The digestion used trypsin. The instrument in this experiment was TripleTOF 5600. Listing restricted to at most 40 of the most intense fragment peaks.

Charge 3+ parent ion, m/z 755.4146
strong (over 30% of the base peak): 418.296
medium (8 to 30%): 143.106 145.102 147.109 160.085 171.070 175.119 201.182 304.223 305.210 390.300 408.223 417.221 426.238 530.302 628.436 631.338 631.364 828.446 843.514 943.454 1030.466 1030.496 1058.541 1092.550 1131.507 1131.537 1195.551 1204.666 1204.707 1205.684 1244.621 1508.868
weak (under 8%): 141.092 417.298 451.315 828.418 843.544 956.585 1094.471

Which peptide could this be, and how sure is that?
(+304.21)-IPLSQLLTSDNM(+15.99)TINQR, probability 0.90

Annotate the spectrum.
- 175.119: y1+
- 305.210: cleaved tag
- 390.300: a1+
- 417.221: y3+
- 418.296: b1+
- 530.302: y4+
- 628.436: b3+
- 631.364: y5+
- 843.514: b5+
- 943.454: y8-CH4SO+
- 1030.496: y9-CH4SO+
- 1094.471: y9+
- 1131.537: y10-CH4SO+
- 1195.551: y10+
- 1244.621: y11-CH4SO+

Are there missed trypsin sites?
None present.

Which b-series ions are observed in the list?
b1, b3 and b5.

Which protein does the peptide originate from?
Extended synaptotagmin-2 (Esyt2, Q3TZZ7), residues 542 to 558.